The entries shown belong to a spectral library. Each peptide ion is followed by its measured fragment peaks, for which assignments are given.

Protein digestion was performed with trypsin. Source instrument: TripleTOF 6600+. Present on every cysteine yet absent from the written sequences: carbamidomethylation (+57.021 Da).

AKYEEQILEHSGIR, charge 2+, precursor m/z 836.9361
> 129.103: 500
> 651.697: 250
> 698.352: 500 (y6+)
> 737.393: 749
> 827.947: 500 (precursor-H2O++)
> 828.430: 500 (precursor-NH3++)
> 862.437: 250 (b7+)
> 862.511: 250
> 924.528: 999 (y8+)
> 1051.501: 209
> 1067.608: 209
> 1069.307: 209
> 1104.565: 209 (b9+)
> 1119.624: 209
> 1120.592: 209
> 1140.954: 209
> 1181.638: 500 (y10+)
> 1207.382: 209
> 1230.671: 209
> 1300.632: 209
> 1318.739: 209
> 1323.584: 209
> 1385.443: 209
> 1456.718: 209 (y12-NH3+)
> 1473.713: 209 (y12+)
> 1492.570: 209
> 1498.782: 223 (b13+)
Probability: 90%
Other contenders: KAYEEQILEHSGIR - 10%

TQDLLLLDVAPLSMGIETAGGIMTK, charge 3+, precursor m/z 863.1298
> 298.183: 400
> 379.197: 999 (y3+)
> 411.210: 400
> 606.336: 599 (y6+)
> 677.357: 999 (y7+)
> 684.396: 400 (b6+)
> 700.336: 200
> 700.403: 200
> 744.381: 435 (y15-H2O++)
> 753.386: 999 (y15++)
> 755.406: 400
> 778.408: 400 (y8+)
> 782.465: 400
> 797.457: 400
> 866.440: 599
> 907.397: 200
> 907.453: 800 (y9+)
> 912.519: 400 (b8+)
> 969.518: 599
> 1011.501: 200
> 1011.574: 799 (b9+)
> 1020.536: 400 (y10+)
> 1035.567: 200
> 1035.644: 200
> 1077.560: 799 (y11+)
> 1078.584: 400
> 1082.619: 400 (b10+)
> 1208.610: 599 (y12+)
> 1295.562: 200
> 1295.617: 200 (y13+)
> 1477.169: 182
Probability: 99%